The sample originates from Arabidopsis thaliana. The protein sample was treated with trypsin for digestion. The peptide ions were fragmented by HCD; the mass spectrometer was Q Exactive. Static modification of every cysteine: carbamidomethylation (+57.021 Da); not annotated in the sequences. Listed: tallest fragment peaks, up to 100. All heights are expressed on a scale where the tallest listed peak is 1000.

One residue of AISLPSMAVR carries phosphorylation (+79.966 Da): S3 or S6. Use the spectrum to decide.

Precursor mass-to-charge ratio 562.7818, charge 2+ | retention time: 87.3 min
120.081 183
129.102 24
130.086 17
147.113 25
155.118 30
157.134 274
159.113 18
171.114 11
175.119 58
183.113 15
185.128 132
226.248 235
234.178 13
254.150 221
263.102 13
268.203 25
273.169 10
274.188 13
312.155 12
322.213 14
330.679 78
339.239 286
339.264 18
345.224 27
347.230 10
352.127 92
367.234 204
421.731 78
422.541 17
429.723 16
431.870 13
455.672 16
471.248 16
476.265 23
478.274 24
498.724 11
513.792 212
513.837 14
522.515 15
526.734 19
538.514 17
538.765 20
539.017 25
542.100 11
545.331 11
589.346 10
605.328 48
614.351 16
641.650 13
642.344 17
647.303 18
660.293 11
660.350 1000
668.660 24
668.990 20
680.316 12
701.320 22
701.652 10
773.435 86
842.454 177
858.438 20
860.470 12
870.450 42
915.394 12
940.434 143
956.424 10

Take b3+ at 352.127, y6+ at 660.350 and y7+ at 773.435: this evidence fits S3 and not S6. The modification is assigned to S3: AIS(ph)LPSMAVR.

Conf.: 0.99
Peaks accounted for:
157.13	a2+
171.11	int. AV
175.12	y1+
185.13	b2+
254.15	b3-H3PO4+
274.19	y2+
330.68	y6++
345.22	y3+
352.13	b3+
367.23	b4-H3PO4+
421.73	y8-H3PO4++
476.27	y4+
478.27	y9-H3PO4++
513.79	p-H3PO4++
642.34	y6-H2O+
660.35	y6+
773.44	y7+
842.45	y8-H3PO4+
940.43	y8+